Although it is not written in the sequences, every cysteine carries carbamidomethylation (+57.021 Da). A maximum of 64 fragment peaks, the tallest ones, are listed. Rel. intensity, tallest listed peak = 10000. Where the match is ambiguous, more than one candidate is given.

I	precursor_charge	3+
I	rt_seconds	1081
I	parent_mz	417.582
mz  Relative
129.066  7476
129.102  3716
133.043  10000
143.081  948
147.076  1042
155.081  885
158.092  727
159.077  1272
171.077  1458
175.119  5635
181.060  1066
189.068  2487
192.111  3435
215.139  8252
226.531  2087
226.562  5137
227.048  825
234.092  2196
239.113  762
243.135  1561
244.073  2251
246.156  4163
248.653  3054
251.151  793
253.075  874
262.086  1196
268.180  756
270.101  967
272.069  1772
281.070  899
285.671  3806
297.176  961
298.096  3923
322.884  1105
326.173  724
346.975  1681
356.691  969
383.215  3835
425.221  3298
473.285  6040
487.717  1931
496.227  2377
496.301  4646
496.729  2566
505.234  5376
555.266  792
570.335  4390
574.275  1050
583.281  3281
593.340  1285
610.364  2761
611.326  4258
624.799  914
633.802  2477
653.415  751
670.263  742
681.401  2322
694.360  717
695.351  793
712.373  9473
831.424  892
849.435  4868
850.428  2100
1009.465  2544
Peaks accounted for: 175.119: y1; 246.156: y2; 473.285: y5; 570.335: y6; 285.671: y6^2; 610.364: b5; 681.401: b6; 158.092: y1-NH3; 268.180: b2-NH3; 593.340: b5-NH3; 297.176: b5-NH3^2
Proposed sequence: KRPLDAPGGLAR (90%)
Modified residues: none
Monoisotopic mass: 1249.7255 Da
Cleavages seen: 5 of 11
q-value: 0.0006

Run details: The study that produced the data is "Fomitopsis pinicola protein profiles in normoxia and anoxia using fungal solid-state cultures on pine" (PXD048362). Sample species: Fomitopsis pinicola. The proteins had been digested by trypsin. Measurements were performed with Orbitrap Exploris 480 as the instrument.